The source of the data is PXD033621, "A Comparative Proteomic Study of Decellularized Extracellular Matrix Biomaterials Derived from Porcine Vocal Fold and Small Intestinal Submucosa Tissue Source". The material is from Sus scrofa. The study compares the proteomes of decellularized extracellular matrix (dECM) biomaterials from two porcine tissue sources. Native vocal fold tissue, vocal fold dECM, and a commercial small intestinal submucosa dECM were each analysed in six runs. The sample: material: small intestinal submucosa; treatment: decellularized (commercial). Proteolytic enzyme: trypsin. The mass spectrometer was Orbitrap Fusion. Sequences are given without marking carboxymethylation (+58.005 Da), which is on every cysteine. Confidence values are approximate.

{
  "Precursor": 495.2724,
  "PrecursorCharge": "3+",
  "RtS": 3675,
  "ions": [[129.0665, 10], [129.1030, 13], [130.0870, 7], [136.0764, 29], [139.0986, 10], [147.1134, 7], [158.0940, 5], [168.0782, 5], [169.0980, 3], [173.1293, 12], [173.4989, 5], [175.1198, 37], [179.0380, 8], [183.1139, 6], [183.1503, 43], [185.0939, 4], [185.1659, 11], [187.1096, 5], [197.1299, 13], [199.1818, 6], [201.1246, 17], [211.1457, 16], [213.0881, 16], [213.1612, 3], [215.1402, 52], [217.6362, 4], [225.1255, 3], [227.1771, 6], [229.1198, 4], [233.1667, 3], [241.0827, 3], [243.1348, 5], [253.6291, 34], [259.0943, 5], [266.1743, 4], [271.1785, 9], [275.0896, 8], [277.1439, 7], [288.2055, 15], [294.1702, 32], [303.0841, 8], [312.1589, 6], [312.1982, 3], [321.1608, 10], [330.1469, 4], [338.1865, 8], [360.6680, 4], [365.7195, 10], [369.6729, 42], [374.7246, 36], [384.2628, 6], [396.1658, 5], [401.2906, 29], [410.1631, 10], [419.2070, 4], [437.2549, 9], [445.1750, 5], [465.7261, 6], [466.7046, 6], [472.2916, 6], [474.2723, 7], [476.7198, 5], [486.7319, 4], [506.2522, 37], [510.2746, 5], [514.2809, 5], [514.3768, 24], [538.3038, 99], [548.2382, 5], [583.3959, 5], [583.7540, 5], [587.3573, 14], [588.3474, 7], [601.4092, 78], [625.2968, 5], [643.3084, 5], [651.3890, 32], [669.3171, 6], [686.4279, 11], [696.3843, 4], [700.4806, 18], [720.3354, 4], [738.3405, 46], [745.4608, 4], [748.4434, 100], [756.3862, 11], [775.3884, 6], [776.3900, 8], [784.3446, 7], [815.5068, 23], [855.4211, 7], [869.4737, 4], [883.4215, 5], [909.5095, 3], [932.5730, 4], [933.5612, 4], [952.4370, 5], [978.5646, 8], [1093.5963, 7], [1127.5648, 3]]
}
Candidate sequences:
* RHPDYS[+27.9949]VSLLLR (0.90)
PTMs: formylation on S6
Chemical formula: C66H106N20O19
Calculated mass: 1482.7943 Da
Precursor error: +0.7 ppm
Share of listed intensity explained: 41%
Precursor neutral mass: 1482.795 Da
Stretches of unproven order: R1-H2
Matched peaks: y(9)-H2O 2+ 538.30, y(5) 601.41, y(1) 175.12, b(4) 506.25, b(4) 2+ 253.63, b(2) 294.17, y(3) 401.29, immonium Y 136.08, y(4) 514.38, y(7) 815.51, y(6) 700.48, y(2) 288.21, y(2)-NH3 271.18, y(8) 978.56, y(9) 1093.60, a(7) 855.42, b(2)-NH3 277.14, b(6) 784.34, b(5) 669.32, y(3)-NH3 384.26, b(7) 883.42, b(3)-H2O 2+ 187.11, b(8)-H2O 952.44, b(8)-H2O 2+ 476.72, y(1)-NH3 158.09, y(5)-H2O 583.40, a(2) 266.17